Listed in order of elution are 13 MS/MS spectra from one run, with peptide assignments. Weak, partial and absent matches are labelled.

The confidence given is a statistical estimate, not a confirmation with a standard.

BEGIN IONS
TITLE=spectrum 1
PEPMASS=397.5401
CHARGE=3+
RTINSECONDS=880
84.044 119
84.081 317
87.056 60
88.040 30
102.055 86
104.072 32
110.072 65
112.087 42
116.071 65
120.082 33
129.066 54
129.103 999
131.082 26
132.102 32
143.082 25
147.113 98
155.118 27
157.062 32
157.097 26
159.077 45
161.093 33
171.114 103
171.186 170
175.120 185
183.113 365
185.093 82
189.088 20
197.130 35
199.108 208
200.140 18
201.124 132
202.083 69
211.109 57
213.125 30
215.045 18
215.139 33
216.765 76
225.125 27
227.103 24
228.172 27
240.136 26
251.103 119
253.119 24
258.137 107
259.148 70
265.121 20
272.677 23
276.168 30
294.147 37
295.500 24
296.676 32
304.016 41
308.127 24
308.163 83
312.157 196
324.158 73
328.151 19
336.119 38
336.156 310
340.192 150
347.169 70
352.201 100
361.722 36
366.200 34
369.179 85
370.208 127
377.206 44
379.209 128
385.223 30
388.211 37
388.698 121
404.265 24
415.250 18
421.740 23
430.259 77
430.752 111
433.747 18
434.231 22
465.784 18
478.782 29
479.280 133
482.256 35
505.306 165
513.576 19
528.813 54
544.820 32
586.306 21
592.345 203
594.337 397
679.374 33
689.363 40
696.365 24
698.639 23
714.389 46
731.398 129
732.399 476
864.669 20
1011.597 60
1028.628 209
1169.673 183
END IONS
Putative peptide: no reliable match
Precursor neutral mass: 1189.598 Da

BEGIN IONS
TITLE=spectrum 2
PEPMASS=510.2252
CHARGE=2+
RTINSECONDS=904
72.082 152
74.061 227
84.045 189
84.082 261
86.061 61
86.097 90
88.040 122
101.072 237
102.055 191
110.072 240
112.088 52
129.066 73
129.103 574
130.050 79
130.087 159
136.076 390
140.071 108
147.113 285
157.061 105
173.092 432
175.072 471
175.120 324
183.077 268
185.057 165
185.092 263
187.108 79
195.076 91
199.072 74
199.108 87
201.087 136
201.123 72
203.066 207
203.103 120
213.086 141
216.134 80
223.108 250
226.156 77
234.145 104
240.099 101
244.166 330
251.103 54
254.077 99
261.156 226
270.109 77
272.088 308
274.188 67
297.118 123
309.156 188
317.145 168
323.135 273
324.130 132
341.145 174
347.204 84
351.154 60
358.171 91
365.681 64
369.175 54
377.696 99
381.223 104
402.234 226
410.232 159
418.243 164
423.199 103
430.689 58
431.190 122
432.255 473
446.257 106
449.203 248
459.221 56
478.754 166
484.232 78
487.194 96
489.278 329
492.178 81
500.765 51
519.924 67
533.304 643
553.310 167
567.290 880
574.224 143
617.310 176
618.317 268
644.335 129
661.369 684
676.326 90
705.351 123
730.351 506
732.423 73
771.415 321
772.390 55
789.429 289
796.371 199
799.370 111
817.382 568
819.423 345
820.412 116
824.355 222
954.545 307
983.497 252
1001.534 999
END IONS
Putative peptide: DSSYGEHPK (0.90)
Mass error: +0.3 ppm; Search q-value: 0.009; Source protein: Bifunctional arginine demethylase and lysyl-hydroxylase JMJD6 (JMJD6, Q6NYC1); Location: 134-142; Taxon: Homo sapiens; Precursor neutral mass: 1018.436 Da
Peak labels: 84.045 immonium E-H2O, 84.082 immonium K-NH3, 88.040 a1, 102.055 immonium E, 110.072 immonium H, 129.103 y1-H2O, 130.087 y1-NH3, 136.076 immonium Y, 147.113 y1, 175.072 a2, 185.057 b2-H2O, 203.066 b2, 226.156 y2-H2O, 244.166 y2, 272.088 b3-H2O, 324.130 int(GEH), 365.681 y6 2+, 381.223 y3, 487.194 int(YGEH), 492.178 b5-H2O, 567.290 y5, 730.351 y6, 799.370 y7-H2O, 817.382 y7

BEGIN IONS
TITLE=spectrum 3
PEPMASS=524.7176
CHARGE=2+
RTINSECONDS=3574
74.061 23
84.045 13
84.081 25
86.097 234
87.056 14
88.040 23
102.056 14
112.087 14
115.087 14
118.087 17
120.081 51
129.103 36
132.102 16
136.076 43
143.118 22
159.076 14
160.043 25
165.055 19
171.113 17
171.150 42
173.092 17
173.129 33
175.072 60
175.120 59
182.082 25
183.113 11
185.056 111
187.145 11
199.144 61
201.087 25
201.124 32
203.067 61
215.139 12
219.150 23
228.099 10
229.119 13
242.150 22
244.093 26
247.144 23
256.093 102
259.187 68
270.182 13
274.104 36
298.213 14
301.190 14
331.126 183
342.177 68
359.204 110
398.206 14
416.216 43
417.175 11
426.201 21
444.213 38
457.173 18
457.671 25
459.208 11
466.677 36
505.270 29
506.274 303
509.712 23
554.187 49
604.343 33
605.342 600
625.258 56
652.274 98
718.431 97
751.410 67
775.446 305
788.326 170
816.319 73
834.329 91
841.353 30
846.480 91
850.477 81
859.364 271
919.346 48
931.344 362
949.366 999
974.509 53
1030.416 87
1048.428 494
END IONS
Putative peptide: unidentified
Precursor neutral mass: 1047.421 Da
Part of the spectrum fits: DSAGIVFPSR (2+, m/z 524.78): 175.120 y1, 203.067 b2, 274.104 b3, 331.126 b4, 359.204 y3, 506.274 y4, 605.342 y5, 775.446 y7, 846.480 y8

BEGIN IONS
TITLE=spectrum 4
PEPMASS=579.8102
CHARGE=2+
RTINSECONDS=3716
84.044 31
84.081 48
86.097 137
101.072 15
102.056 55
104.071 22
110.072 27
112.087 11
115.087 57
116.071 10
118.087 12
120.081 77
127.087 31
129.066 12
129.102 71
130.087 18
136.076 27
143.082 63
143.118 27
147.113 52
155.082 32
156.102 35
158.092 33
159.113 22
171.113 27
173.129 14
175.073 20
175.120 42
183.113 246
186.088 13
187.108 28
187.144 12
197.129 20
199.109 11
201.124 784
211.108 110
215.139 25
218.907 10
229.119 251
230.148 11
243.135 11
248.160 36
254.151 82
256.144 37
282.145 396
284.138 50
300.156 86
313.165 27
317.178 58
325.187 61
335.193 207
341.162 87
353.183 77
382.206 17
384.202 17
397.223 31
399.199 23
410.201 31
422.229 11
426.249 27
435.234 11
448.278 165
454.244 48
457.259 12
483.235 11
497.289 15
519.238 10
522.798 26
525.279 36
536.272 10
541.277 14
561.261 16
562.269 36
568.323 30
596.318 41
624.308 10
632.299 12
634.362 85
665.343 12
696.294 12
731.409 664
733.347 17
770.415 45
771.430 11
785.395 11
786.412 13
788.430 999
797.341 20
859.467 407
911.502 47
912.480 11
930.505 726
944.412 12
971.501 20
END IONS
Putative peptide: no peptide assigned
Precursor neutral mass: 1157.606 Da

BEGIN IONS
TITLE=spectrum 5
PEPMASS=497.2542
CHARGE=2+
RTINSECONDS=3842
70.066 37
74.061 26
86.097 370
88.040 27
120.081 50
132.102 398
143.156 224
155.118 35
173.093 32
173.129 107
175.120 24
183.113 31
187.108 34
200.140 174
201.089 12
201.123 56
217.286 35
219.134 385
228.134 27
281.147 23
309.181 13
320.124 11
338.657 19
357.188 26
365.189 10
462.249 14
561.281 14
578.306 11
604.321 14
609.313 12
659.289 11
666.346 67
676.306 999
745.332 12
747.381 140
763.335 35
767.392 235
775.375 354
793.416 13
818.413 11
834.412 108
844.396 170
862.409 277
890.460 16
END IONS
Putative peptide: AERFGDVSL (0.80)
Precursor neutral mass: 992.494 Da
Peak labels: 86.097 immonium L/I, 88.040 immonium D, 120.081 immonium F, 132.102 y1, 173.093 a2, 187.108 int(VS), 201.089 b2, 201.123 y2-H2O, 219.134 y2, 281.147 b5 2+, 320.124 int(FGD), 338.657 b6 2+, 357.188 b3, 561.281 b5, 676.306 b6, 747.381 a7, 775.375 b7, 793.416 y7, 834.412 a8, 844.396 b8-H2O, 862.409 b8

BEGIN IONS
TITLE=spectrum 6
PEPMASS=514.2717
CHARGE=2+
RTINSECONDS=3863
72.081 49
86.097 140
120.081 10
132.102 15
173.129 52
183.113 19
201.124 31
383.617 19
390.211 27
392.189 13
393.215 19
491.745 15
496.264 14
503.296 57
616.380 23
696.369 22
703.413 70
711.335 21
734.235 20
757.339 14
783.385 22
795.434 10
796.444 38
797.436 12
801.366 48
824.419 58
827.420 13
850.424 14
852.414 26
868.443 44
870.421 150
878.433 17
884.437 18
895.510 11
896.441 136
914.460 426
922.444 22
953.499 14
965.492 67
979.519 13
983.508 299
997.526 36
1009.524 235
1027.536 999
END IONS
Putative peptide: not identified
Precursor neutral mass: 1026.529 Da

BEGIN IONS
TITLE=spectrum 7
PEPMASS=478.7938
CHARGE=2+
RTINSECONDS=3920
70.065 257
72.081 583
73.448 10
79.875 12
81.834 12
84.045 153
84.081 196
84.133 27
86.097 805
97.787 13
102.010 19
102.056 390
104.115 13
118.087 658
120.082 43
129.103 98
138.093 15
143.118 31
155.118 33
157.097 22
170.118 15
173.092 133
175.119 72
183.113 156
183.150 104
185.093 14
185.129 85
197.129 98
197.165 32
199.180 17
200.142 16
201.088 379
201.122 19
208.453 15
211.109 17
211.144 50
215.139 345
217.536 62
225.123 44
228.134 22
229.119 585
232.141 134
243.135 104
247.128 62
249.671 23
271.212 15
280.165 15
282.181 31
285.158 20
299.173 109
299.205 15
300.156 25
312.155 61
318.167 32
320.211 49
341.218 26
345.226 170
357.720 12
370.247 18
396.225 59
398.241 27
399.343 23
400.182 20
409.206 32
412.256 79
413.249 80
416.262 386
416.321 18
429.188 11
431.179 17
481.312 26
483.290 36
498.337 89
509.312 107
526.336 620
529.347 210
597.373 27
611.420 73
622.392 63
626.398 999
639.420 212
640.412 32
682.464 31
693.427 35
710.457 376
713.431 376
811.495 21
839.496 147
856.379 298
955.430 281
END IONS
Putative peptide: KVANIIAEV (0.85)
Mass error: +2.9 ppm; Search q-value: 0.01; Source protein: Rap1 GTPase-GDP dissociation stimulator 1 (RAP1GDS1, P52306); Location: 67-75; Taxon: Homo sapiens; Precursor neutral mass: 955.573 Da
Peak labels: 72.081 immonium V, 84.045 immonium E-H2O, 84.081 immonium K-NH3, 86.097 immonium L/I, 102.056 immonium E, 118.087 y1, 173.092 int(AE-CO), 185.129 int(IA), 201.088 int(AE), 211.144 b2-NH3, 228.134 int(NI), 229.119 y2-H2O, 247.128 y2, 271.212 a3, 282.181 b3-NH3, 285.158 int(VAN), 299.173 int(ANI), 299.205 b3, 300.156 y3-H2O, 318.167 y3, 320.211 b6 2+, 341.218 int(NII), 396.225 b4-NH3, 398.241 int(VANI), 412.256 int(ANII), 413.249 b4, 498.337 a5, 509.312 b5-NH3, 526.336 b5, 611.420 a6, 622.392 b6-NH3, 639.420 b6, 682.464 a7, 693.427 b7-NH3, 710.457 b7, 839.496 b8
Likely co-fragmented peptide: ELSPLALGR (2+, m/z 478.28): 175.119 y1, 232.141 y2, 243.135 b2, 345.226 y3, 416.262 y4, 529.347 y5, 626.398 y6, 713.431 y7

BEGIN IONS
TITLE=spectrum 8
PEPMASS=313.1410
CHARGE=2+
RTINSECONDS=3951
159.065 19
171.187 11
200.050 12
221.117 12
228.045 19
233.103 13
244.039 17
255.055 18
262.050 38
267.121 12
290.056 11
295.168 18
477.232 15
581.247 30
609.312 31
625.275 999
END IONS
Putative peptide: no confident match
Precursor neutral mass: 624.267 Da

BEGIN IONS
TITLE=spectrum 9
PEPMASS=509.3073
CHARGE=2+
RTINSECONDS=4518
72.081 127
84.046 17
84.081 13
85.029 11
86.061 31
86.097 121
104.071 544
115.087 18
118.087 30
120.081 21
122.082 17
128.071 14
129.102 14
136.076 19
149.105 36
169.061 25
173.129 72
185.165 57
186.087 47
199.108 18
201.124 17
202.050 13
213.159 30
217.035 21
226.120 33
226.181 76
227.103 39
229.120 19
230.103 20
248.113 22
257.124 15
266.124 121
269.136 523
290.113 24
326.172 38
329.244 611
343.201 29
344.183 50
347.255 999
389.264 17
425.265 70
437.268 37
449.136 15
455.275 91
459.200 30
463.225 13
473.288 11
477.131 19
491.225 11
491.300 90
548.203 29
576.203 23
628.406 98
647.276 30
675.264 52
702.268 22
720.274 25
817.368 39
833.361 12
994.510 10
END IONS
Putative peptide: unidentified
Precursor neutral mass: 1016.600 Da

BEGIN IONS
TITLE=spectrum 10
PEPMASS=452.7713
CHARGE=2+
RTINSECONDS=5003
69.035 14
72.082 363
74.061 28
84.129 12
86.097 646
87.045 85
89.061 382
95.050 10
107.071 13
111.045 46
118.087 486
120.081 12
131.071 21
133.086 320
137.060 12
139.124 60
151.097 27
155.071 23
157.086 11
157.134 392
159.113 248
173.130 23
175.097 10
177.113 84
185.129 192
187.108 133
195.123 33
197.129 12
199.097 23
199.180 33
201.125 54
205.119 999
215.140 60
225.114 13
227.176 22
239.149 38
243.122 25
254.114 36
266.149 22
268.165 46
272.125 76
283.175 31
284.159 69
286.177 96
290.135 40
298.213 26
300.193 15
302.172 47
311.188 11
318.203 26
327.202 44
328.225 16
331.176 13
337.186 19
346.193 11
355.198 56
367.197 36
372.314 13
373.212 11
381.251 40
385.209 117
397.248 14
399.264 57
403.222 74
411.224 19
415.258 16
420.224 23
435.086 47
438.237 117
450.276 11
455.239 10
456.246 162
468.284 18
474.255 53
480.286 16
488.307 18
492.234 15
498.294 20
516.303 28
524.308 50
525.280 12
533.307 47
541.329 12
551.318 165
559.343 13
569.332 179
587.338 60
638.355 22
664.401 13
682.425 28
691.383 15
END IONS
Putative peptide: ALTSTLISV (0.90)
Mass error: +0.4 ppm; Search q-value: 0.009; Source protein: Transmembrane glycoprotein NMB (GPNMB, Q14956); Location: 477-485; Taxon: Homo sapiens; Precursor neutral mass: 903.528 Da
Peak labels: 72.082 immonium V, 74.061 immonium T, 86.097 immonium L/I, 118.087 y1, 157.134 a2, 173.130 int(IS-CO), 185.129 b2, 187.108 y2-H2O, 197.129 int(LT-H2O), 199.180 int(LI-CO), 201.125 int(IS), 205.119 y2, 215.140 int(LT), 227.176 int(LI), 268.165 b3-H2O, 272.125 int(TST-H2O), 284.159 int(LTS-H2O), 286.177 b3, 290.135 int(TST), 300.193 y3-H2O, 302.172 int(LTS), 318.203 y3, 328.225 int(TLI), 355.198 b4-H2O, 373.212 b4, 403.222 int(LTST), 415.258 int(STLI), 456.246 b5-H2O, 474.255 b5, 559.343 a6, 569.332 b6-H2O, 587.338 b6

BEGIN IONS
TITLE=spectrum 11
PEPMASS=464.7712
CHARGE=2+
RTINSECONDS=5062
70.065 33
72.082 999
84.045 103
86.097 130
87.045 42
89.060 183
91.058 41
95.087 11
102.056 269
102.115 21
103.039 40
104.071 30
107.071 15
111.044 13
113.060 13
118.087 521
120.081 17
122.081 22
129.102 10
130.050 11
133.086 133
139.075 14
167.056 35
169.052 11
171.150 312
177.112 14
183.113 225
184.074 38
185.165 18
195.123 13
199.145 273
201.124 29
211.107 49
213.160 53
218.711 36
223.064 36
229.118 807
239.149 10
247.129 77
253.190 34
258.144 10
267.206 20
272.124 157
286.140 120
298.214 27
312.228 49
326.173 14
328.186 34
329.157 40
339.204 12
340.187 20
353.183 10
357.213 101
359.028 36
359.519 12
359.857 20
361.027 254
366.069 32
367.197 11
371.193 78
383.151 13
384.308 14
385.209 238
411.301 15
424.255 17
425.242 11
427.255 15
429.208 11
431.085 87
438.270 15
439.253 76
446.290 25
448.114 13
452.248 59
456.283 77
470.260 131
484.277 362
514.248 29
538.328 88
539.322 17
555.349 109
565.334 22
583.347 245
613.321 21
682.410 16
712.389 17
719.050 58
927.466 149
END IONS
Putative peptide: VVVGDLVEV (0.85)
Mass error: +0.2 ppm; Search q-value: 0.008; Precursor neutral mass: 927.528 Da
Peak labels: 72.082 immonium V, 84.045 immonium E-H2O, 86.097 immonium L/I, 102.056 immonium E, 118.087 y1, 171.150 a2, 185.165 int(LV-CO), 199.145 b2, 213.160 int(LV), 229.118 y2-H2O, 247.129 y2, 272.124 int(VGD), 286.140 int(GDL), 298.214 b3, 328.186 y3-H2O, 371.193 int(VVGD), 385.209 int(VGDL), 452.248 b5-H2O, 470.260 b5, 555.349 a6, 565.334 b6-H2O, 583.347 b6, 613.321 y6-H2O, 682.410 b7, 712.389 y7-H2O

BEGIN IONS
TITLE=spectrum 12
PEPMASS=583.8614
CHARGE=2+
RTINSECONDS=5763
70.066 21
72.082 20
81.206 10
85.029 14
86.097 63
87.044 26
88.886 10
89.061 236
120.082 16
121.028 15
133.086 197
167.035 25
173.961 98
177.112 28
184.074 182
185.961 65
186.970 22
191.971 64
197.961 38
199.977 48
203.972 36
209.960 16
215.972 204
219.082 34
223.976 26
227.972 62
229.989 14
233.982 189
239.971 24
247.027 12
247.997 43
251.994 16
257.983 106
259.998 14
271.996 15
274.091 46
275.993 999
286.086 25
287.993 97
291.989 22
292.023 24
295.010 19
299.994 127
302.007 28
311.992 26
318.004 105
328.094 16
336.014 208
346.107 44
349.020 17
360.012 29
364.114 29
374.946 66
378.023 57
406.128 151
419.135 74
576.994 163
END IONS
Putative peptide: none found
Precursor neutral mass: 1165.708 Da

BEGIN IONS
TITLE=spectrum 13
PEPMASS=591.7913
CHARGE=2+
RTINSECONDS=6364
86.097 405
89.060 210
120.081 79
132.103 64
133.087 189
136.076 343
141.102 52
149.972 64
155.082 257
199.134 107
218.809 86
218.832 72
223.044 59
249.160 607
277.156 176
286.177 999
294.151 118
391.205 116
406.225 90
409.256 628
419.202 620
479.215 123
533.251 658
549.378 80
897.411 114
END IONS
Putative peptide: unidentified
Precursor neutral mass: 1181.568 Da

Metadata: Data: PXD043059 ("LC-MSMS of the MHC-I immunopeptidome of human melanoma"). Taxon: Homo sapiens. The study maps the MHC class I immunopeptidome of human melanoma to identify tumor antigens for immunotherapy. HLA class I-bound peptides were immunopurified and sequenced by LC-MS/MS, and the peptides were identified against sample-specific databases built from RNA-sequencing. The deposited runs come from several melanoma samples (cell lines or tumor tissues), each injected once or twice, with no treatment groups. Conditions of this sample: extract: MHC class I immunoprecipitated peptides. The peptides were analyzed without enzymatic digestion. Instrument: orbitrap.